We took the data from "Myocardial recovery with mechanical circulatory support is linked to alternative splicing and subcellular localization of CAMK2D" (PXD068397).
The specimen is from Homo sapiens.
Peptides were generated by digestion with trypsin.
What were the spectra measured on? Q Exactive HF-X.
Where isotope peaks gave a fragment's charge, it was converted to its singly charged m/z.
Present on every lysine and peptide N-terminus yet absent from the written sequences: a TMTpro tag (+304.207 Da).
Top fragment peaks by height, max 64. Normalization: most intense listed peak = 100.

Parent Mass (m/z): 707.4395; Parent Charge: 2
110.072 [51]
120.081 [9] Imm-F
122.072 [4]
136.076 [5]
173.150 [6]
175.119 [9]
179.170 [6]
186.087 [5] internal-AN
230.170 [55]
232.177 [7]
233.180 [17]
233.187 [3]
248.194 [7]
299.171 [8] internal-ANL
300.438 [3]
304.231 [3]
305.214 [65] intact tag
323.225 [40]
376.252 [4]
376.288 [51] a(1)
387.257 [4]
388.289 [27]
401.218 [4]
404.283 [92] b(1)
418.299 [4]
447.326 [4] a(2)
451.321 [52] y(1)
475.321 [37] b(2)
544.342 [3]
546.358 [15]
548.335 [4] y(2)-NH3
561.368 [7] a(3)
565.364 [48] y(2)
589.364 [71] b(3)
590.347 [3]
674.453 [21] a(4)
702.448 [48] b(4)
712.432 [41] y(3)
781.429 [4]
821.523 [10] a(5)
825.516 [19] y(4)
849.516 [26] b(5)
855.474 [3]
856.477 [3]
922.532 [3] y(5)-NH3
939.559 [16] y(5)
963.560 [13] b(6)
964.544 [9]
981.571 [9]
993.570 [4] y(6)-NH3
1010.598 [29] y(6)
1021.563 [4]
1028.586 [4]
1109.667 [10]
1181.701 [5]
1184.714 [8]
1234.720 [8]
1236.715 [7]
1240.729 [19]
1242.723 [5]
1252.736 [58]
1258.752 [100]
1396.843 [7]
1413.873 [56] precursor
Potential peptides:
- VANLFNK, very high
PTMs: only the fixed ones; Precursor mass error: +0.5 ppm; Backbone bonds with an ion: 6 of 6; Protein match: Plastin-3 (PLS3, P13797); Position in protein: 370-376; Measured neutral mass: 1412.864 Da; Specificity: one end was not made by the enzyme; Order not shown by the fragments: none